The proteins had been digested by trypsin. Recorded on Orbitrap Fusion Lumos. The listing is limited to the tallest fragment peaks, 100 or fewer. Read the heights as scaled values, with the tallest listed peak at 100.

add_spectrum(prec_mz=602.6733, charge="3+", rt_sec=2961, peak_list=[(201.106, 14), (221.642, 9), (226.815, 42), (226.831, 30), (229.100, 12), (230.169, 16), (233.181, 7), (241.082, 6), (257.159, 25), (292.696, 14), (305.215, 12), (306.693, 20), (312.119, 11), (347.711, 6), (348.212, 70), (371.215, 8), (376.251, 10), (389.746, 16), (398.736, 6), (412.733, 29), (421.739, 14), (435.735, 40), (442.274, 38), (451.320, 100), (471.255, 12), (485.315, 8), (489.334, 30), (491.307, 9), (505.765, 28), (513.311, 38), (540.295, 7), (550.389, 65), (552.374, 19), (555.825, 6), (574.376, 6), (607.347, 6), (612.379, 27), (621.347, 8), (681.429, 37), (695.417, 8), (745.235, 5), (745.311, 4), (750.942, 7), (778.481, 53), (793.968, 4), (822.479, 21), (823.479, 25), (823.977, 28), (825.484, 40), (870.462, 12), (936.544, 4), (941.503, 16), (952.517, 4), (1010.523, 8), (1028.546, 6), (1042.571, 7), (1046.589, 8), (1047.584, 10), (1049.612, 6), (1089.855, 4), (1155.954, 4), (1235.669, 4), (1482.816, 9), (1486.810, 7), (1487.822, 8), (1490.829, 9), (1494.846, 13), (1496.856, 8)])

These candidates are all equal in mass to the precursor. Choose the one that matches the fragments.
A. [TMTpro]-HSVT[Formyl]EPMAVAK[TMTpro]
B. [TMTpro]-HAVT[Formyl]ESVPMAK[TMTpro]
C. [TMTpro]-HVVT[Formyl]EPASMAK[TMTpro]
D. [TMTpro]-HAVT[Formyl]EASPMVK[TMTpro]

Choice D, [TMTpro]-HAVT[Formyl]EASPMVK[TMTpro]. Matching b and y ions: 4 for A, 11 for B, 3 for C and 17 for D.

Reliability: high, 90%
Peak identities: internal PM-CO (201.11), b1^2+ (221.64), internal PM (229.10), b2^2+ (257.16), intact tag (305.22), b3^2+ (306.69), b4^2+ (371.22), y4^2+ (389.75), b5^2+ (435.74), b1 (442.27), y1 (451.32), b6^2+ (471.26), a2 (485.32), b7-H2O^2+ (505.77), b2 (513.31), y2 (550.39), b3 (612.38), y3 (681.43), y4 (778.48), b5 (870.46), y6 (936.54), b6 (941.50), b7-H2O (1010.52), y7-H2O (1047.58)